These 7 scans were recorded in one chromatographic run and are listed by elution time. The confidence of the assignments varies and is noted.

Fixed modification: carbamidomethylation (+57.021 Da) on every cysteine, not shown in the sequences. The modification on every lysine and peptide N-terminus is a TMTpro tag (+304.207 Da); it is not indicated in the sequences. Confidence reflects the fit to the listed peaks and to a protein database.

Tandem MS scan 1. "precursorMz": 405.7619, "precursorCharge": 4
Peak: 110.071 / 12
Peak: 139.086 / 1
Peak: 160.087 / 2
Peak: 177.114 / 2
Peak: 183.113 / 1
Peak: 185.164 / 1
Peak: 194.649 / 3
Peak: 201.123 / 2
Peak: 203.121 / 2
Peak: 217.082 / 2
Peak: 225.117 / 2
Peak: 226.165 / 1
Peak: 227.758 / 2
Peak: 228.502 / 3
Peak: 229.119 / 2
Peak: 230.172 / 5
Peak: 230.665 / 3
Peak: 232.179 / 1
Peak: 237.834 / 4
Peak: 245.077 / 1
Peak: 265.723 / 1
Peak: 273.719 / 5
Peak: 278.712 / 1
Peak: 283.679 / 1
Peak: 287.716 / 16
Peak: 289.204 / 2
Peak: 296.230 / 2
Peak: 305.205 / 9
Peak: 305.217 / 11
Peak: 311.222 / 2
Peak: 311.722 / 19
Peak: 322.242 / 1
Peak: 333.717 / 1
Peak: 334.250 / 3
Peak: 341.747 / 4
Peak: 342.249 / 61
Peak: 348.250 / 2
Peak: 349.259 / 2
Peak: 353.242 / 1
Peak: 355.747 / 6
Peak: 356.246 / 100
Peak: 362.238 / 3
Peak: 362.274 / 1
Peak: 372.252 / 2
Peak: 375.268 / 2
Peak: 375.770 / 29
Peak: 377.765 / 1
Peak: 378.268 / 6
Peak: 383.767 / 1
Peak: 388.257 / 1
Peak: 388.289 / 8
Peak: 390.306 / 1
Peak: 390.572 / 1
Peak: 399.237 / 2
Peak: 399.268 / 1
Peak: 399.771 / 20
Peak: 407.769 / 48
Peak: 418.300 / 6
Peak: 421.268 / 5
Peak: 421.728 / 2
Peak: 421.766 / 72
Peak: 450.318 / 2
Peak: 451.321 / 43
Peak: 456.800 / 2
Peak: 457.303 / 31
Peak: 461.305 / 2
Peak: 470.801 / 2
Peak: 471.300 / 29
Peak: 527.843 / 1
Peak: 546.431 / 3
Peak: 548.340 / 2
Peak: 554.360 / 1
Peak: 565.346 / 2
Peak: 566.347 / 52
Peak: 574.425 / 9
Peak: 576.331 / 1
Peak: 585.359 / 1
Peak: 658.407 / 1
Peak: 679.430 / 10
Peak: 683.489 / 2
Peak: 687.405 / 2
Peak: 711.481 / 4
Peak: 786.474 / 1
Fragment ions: 226.17 y1^2 | 283.68 y2^2 | 305.22 tag ion | 362.24 b1 | 390.57 b8^3 | 451.32 y1 | 471.30 b6^2 | 527.84 b7^2 | 548.34 y2-18 | 566.35 y2 | 585.36 b8^2 | 679.43 y3
Likeliest peptide: GPVRRALDK
Confidence in the match: 0.35
Close rivals: another sequence or form (0.65)

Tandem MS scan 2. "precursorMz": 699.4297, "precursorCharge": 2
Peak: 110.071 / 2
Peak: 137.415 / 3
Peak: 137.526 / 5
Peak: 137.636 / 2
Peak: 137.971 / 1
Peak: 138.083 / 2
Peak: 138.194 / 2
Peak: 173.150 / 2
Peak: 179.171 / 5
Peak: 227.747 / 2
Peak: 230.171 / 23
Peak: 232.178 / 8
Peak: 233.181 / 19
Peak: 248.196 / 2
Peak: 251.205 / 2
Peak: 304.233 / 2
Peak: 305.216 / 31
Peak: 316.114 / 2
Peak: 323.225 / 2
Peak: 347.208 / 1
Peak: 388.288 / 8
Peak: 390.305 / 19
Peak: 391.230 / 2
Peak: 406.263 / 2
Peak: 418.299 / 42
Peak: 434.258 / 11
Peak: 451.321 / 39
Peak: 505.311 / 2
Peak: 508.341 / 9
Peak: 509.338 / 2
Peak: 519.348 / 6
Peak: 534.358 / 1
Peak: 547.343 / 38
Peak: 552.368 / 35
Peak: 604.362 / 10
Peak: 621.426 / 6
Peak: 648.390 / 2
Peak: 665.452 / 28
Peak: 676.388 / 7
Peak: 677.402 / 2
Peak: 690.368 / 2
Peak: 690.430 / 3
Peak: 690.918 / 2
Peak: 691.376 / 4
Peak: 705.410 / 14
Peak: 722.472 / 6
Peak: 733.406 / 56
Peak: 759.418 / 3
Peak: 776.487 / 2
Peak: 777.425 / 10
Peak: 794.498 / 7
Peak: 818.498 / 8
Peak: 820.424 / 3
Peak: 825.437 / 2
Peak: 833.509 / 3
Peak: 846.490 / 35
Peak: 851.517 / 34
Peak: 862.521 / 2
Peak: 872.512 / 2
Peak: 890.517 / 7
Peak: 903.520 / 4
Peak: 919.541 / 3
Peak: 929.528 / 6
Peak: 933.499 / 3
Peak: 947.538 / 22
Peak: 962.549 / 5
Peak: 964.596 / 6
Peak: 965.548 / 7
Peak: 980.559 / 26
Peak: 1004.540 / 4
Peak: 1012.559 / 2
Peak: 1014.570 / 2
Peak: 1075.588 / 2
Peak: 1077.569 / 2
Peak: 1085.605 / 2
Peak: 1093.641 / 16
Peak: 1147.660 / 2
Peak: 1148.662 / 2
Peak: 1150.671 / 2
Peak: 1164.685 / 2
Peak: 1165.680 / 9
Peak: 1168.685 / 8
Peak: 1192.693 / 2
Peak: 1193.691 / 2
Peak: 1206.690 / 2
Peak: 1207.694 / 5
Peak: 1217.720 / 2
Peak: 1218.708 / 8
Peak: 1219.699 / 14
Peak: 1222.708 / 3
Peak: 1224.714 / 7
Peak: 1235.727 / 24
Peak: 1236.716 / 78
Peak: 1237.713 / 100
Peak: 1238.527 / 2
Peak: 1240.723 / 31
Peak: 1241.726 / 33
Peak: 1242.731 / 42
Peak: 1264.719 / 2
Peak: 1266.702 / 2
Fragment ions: 305.22 tag ion | 316.11 internal-EGE | 390.31 a1 | 418.30 b1 | 451.32 y1 | 519.35 a2 | 534.36 y2-18 | 547.34 b2 | 552.37 y2 | 604.36 b3 | 665.45 y3 | 690.43 parent-18^2 | 690.92 parent-17^2 | 705.41 a4 | 733.41 b4 | 776.49 y4-18 | 794.50 y4 | 818.50 a5 | 833.51 y5-18 | 846.49 b5 | 851.52 y5 | 919.54 a6 | 929.53 b6-18 | 947.54 b6 | 962.55 y6-18 | 980.56 y6
Likeliest peptide: LEGELTK
Confidence in the match: 0.85
Close rivals: another sequence or form (0.15)
Source protein: Spliceosome associated factor 3, U4/U6 recycling protein (SART3, Q15020)

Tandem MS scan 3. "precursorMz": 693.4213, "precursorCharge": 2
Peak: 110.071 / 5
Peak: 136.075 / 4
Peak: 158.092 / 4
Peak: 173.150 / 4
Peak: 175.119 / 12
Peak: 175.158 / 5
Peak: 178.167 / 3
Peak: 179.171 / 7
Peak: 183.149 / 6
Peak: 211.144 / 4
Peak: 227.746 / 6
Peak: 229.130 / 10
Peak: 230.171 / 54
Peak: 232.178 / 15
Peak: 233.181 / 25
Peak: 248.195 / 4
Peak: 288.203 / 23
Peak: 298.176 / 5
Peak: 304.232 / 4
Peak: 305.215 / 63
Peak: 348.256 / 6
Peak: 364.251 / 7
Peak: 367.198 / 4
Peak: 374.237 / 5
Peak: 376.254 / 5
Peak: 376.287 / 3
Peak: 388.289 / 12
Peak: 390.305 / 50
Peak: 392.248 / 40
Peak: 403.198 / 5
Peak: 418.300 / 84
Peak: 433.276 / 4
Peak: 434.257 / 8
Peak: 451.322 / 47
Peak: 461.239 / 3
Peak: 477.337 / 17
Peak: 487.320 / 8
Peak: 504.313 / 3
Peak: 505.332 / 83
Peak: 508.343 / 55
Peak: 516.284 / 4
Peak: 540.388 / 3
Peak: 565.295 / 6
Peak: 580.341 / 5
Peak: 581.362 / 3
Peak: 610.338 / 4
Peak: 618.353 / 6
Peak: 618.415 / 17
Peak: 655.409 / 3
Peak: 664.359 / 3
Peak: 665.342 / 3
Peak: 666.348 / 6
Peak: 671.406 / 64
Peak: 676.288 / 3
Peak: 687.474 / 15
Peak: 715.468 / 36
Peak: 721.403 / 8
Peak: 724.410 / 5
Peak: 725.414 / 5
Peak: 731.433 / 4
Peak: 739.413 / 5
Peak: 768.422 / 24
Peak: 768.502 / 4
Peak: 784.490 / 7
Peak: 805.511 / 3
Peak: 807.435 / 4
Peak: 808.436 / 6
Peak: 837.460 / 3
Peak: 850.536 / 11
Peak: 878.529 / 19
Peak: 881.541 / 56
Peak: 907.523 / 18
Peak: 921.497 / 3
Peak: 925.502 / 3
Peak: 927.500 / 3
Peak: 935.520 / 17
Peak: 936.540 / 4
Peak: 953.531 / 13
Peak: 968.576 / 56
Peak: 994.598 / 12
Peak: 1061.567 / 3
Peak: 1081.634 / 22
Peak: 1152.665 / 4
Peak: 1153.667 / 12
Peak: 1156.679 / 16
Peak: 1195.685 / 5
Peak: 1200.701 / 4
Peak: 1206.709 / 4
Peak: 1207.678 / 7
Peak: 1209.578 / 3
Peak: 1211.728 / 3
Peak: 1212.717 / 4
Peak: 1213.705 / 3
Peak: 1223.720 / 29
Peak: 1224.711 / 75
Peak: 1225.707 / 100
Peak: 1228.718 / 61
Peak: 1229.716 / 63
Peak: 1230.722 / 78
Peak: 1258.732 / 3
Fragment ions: 305.22 tag ion | 348.26 a1 | 376.25 b1 | 451.32 y1 | 504.31 b2 | 508.34 y2 | 618.35 b3 | 655.41 y3 | 731.43 b4 | 768.50 y4 | 935.52 b6
Likeliest peptide: AQNLFGK
Confidence in the match: 0.65
Close rivals: another sequence or form (0.35)

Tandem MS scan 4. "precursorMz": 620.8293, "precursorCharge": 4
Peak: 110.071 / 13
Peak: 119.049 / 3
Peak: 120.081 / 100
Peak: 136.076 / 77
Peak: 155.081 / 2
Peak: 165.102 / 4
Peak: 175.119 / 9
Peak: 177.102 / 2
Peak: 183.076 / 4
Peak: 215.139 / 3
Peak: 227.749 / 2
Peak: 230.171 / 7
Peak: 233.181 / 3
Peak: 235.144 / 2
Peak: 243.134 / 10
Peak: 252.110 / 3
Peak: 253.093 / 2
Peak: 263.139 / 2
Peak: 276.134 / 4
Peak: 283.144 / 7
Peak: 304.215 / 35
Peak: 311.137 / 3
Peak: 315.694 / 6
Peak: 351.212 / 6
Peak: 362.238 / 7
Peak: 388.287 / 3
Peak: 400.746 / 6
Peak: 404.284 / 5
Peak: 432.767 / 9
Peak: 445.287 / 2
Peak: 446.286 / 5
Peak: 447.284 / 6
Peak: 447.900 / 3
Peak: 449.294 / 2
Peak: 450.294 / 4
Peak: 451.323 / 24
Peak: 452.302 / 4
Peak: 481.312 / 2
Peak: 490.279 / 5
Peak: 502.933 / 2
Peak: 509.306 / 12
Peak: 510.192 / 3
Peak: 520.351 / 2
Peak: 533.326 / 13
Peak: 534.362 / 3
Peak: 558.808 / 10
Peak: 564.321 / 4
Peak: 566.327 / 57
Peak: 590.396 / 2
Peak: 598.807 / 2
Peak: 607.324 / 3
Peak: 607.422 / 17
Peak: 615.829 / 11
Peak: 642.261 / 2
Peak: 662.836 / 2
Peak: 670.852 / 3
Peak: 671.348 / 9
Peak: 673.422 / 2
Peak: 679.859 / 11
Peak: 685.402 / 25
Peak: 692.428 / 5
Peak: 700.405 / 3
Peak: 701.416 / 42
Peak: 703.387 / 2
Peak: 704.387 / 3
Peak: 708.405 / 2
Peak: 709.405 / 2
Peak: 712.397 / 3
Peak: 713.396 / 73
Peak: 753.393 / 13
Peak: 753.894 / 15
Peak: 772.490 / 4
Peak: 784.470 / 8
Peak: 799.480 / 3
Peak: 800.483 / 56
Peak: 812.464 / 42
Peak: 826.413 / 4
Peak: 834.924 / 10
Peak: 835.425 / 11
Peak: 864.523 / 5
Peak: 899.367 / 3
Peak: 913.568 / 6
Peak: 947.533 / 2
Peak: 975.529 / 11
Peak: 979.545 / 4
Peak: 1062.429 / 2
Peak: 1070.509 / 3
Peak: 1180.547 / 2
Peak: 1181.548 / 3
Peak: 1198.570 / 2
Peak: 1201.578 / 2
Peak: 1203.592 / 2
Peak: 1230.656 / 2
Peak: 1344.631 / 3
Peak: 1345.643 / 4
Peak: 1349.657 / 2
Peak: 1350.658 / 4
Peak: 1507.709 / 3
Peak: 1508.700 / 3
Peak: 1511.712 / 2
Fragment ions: none
Likeliest peptide: no confident match

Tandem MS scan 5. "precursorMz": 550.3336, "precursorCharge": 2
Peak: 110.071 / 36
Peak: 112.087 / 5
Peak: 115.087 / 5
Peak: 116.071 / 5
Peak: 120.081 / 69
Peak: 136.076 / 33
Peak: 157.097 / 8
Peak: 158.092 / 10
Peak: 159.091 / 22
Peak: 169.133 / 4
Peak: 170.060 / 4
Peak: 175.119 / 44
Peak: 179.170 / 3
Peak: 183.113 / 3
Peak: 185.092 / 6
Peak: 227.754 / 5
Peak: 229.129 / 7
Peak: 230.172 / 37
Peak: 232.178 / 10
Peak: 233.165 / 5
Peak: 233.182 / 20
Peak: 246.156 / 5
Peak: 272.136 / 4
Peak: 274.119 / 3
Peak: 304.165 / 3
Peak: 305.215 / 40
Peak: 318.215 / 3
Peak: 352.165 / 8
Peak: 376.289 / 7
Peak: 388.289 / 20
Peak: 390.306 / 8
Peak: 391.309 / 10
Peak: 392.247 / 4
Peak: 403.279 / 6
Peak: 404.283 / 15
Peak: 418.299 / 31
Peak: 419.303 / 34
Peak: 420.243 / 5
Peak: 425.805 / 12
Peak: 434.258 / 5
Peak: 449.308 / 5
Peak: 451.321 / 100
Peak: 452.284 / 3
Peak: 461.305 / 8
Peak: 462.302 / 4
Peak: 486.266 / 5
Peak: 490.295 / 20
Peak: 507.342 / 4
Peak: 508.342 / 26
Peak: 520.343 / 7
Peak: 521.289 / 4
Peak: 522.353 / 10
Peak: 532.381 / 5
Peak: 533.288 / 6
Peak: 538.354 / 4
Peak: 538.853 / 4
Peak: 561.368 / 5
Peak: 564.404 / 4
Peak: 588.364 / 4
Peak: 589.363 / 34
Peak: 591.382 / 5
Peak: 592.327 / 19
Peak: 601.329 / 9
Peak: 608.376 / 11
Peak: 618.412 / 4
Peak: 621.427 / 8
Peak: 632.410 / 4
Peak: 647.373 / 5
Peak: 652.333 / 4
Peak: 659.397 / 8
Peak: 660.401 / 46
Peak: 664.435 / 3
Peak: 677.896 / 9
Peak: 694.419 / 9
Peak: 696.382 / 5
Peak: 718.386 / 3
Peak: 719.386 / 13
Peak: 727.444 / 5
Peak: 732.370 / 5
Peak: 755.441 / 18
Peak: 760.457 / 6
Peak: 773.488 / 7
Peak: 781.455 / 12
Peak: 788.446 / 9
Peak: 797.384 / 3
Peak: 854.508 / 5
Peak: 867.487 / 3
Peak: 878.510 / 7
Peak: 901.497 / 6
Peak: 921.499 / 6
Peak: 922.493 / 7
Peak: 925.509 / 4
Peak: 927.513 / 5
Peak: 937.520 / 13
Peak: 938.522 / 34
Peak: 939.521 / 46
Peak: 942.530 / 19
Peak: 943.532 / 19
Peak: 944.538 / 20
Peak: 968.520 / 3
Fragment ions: 112.09 Imm-R-17 | 120.08 Imm-F | 158.09 y1-17 | 175.12 y1 | 229.13 y2-17 | 246.16 y2 | 305.22 tag ion | 376.29 a1 | 404.28 b1 | 608.38 b3 | 696.38 y6 | 727.44 a4 | 755.44 b4 | 854.51 b5
Likeliest peptide: VFGFVAR
Confidence in the match: 0.35
Close rivals: another sequence or form (0.65)

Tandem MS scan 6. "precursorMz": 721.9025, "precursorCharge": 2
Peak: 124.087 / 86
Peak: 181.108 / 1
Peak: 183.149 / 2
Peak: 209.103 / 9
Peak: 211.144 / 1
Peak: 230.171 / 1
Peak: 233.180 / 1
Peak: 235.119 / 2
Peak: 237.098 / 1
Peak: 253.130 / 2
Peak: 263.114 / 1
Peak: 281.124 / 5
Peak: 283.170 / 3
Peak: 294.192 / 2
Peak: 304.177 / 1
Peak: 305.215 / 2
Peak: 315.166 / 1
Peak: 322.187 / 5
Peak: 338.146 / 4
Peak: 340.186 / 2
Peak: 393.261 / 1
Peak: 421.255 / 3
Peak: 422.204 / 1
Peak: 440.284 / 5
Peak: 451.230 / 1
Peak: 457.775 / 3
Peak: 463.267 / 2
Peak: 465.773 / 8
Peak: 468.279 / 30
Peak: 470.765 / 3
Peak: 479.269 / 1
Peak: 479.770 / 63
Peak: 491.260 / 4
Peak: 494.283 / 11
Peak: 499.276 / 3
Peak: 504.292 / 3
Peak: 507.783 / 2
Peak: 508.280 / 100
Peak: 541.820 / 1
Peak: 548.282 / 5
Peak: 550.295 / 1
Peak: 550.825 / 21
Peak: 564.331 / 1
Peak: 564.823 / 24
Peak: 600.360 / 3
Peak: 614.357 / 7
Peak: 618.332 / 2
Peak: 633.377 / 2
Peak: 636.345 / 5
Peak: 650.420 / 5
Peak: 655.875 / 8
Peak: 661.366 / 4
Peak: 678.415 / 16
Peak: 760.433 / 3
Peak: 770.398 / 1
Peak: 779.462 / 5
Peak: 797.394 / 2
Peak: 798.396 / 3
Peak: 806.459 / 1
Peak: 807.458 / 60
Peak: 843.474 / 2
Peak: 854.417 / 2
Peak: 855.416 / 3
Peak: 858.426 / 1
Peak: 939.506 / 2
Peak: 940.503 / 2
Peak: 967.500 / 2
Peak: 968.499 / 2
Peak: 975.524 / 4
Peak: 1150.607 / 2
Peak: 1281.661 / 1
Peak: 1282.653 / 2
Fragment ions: none
Likeliest peptide: no confident match

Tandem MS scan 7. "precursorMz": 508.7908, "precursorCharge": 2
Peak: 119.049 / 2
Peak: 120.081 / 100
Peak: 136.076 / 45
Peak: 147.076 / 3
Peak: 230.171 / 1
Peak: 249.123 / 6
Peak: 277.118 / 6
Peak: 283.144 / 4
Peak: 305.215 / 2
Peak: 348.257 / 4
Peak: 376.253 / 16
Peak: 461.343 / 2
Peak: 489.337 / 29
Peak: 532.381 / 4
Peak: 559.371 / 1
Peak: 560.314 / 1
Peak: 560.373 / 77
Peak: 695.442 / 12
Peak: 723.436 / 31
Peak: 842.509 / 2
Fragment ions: none
Likeliest peptide: no peptide assigned

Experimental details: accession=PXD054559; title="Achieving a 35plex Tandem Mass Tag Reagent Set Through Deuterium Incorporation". Species: Homo sapiens. Conditions of this sample: material: cells. Digest: trypsin. MS2 fragmentation method: HCD.